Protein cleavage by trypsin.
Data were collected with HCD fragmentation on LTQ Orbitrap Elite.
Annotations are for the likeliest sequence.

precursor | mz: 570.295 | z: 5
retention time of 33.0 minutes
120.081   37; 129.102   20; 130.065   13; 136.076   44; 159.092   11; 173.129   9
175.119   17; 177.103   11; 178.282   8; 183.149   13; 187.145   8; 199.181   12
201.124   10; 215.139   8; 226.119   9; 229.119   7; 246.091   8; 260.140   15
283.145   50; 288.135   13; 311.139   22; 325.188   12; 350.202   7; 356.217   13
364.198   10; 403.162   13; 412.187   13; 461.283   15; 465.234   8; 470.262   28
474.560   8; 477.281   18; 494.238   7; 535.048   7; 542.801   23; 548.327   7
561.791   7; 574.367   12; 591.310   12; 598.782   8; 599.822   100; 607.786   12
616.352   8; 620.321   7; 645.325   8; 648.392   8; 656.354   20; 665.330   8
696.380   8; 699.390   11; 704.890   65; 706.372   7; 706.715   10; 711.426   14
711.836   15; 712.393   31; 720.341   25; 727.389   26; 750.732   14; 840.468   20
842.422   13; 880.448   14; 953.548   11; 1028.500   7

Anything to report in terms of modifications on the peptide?
No reportable modification.

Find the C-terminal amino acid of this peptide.
R, arginine.

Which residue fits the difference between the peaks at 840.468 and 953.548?
The residue mass of leucine or isoleucine (L/I) is 113.084, which matches the gap of 113.080.

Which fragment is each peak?
y1 +R = 175.119; y4 +ASK = 461.283; y5 +L = 574.367; y6 +H = 711.426; y6^2 = 356.217; y7 +E = 840.468; y8 +L = 953.548; y8^2 = 477.281; y9^2 +M = 542.801; y10^2 +N = 599.822; y12^2 +PL = 704.890; y12^3 = 470.262; y18^3 = 712.393; y19^3 +D = 750.732; b2 +YF = 311.139; b3 +T = 412.187; b9^2 = 607.786; b11^2 +PQ = 720.341; y10-17^2 = 591.310; y12-17^2 = 696.380; b9-18^2 = 598.782; a2 = 283.145; int. PQ = 226.119; int. NM = 246.091; int. TW-28 = 260.140; int. TW = 288.135; int. PLN = 325.188; int. TWD = 403.162; int. PTRFPQ = 727.389; imm(F) = 120.081; imm(Y) = 136.076; imm(W) = 159.092

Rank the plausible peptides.
YFTWDPTRFPQPLNMLEHLASKR
Estimated confidence: 99%
Runners-up: none

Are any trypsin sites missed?
2, on the C-terminal side of R8 and K22.

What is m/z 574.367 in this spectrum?
Assignment for m/z 574.367: y5, i.e. the last 5 residues (LASKR), charge 1+.